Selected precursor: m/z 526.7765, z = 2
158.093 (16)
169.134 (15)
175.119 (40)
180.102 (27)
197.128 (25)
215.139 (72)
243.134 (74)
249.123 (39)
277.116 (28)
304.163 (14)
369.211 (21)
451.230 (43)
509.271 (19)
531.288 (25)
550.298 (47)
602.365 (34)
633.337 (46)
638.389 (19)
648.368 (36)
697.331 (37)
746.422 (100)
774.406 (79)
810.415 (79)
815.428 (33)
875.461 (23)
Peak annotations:
175.119 y1
304.163 y2
451.230 y3
550.298 y4
697.331 y5
810.415 y6
243.134 b2
158.093 y1-NH3
633.337 y5-CH4SO
746.422 y6-CH4SO
875.461 y7-CH4SO
215.139 a2
Leading candidate: LELM(+15.99)VFER (99%)
PTMs: oxidation on M4; Calculated mass: 1051.5372 Da; Mass error: +1.2 ppm; Share of listed intensity explained: 60%; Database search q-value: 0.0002; Neutral mass: 1051.538 Da; Order not shown by the fragments: L1-E2

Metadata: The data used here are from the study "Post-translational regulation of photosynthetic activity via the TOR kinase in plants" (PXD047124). The material is from Nicotiana benthamiana. Experimental condition: material: leaf; treatment: biotin labelling; extract: streptavidin enrichment of biotinylated proteins. Proteins were digested with trypsin. The measurements used Q Exactive as the mass spectrometer and HCD for fragmentation.